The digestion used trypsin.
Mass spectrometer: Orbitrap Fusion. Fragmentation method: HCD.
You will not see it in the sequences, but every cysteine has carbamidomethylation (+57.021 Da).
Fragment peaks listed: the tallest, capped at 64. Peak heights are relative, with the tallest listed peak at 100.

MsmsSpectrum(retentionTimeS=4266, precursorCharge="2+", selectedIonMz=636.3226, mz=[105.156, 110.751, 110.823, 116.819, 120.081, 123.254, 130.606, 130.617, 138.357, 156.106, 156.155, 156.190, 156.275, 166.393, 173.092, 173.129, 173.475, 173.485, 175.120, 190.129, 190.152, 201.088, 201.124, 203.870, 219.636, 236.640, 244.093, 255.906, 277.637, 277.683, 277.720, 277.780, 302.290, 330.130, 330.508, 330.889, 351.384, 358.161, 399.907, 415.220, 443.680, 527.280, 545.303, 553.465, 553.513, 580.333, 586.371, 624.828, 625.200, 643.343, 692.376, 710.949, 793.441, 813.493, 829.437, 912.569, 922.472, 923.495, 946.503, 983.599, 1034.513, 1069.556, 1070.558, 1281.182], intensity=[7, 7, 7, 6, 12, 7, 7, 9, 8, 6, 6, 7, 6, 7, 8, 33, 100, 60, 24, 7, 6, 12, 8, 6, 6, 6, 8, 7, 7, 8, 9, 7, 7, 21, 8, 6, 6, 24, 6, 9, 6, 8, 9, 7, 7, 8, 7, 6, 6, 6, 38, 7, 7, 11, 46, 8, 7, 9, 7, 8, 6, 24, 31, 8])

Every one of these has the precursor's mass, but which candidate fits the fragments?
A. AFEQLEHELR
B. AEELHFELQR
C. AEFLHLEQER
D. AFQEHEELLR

B fits best.

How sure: near certain, 99%
Annotation: y6 = 829.437, y5 = 692.376, y1 = 175.120, b3 = 330.130, imm F = 120.081, b2 = 201.088, y6++ = 415.220, y4 = 545.303, a2 = 173.092, y8-H2O++ = 527.280